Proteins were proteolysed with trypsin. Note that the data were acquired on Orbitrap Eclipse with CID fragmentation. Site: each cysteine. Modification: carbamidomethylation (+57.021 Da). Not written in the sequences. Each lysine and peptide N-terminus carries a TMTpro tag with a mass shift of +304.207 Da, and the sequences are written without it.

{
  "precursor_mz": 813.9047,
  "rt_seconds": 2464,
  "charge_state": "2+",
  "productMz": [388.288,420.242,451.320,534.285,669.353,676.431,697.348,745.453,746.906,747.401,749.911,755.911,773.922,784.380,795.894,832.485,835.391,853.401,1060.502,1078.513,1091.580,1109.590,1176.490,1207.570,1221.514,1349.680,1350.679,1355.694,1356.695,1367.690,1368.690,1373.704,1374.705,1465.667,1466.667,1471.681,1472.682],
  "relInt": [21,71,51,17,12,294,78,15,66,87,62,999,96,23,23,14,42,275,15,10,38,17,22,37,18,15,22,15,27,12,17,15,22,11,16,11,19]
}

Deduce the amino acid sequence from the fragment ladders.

Taking the precursor at m/z 813.9047 with its charge of 2+, we get a neutral mass of 1625.795 Da.

From a start of water plus a proton (19.018), the y ions read from the C-terminal end:
y1 451.320: +432.302 = K(+304.21)
y3 676.431: +225.111 = a gap, perhaps P + Q
y? 1207.570: +531.139 = a gap, not read here
Step from the last y ion to MH+: 419.23 = D with the terminal +304.21

The b ladder begins at 1.007 (a proton) and is read from the N-terminus:
b1 420.242: +419.235 = D with the terminal +304.21
b2 534.285: +114.043 = N
b3 697.348: +163.063 = Y
b4 784.380: +87.032 = S
b? 1176.490: +392.110 = a gap, not read here
From the last b ion up to MH+ less water: 432.30 = K(+304.21)

Given the precursor mass, the b ion at 784.380 and the y ion at 676.431 break bonds that are 167.00 apart: S(+79.97)

Result: DNYSS[Phospho](225.111 Da)K, incomplete where a mass is shown.

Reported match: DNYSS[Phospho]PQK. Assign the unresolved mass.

The gap of 225.111 is PQ, calculated 225.111.
Calculated mass 1625.795 Da; observed 1625.795 Da.

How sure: secure
Fragment ions: b1 = 420.242, y1 = 451.320, b2 = 534.285, a3 = 669.353, y3 = 676.431, b3 = 697.348, y4-H3PO4 = 745.453, b4 = 784.380, y5-H3PO4 = 832.485, b5-H3PO4 = 853.401, b7-H3PO4 = 1078.513, y7-H3PO4 = 1109.590, b7 = 1176.490, y7 = 1207.570